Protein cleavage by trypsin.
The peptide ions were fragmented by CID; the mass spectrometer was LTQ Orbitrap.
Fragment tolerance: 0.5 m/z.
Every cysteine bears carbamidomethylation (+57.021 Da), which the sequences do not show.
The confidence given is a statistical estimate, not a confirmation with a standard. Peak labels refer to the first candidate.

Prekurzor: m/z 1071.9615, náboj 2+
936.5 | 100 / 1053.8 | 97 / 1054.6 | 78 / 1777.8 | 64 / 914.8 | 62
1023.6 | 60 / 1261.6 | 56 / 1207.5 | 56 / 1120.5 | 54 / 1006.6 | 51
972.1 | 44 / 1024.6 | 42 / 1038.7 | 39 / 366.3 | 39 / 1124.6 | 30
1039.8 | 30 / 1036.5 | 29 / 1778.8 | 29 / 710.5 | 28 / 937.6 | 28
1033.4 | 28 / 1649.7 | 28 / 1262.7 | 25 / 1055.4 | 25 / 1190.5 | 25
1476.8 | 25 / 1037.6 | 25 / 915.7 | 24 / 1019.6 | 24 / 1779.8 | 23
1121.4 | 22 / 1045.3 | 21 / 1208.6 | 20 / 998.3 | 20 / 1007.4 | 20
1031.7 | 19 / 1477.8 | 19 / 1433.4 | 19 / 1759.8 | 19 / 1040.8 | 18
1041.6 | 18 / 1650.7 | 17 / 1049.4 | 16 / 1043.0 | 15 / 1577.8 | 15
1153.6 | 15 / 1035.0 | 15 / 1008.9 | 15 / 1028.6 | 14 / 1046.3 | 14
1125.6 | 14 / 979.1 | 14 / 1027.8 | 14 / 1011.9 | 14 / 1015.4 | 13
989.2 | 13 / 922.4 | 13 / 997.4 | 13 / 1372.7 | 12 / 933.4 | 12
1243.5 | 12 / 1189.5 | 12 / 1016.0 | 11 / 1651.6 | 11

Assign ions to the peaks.
366.3  y3 +PHL
710.5  y7
936.5  y9 +PE
1023.6  y10 +S
1124.6  y11 +T
1261.6  y12 +H
1476.8  y14 +SQ
1577.8  y15 +T
914.8  y17(2+) +SY
972.1  y18(2+) +D
1036.5  y19(2+) +E
1019.6  b9
1120.5  b10 +T
1207.5  b11 +S
1649.7  b15
1777.8  b17 +GA
1006.6  b19(2+) +PH
1372.7  y13-NH3
1189.5  b11-H2O
1190.5  b11-NH3
1759.8  b17-H2O
937.6  y9+i
1024.6  y10+i
1121.4  b10+i
1125.6  y11+i
1208.6  b11+i
1262.7  y12+i
1477.8  y14+i
1650.7  b15+i
1778.8  b17+i

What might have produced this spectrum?
AEDSYTSQHTSPESEGAPHL [0.99]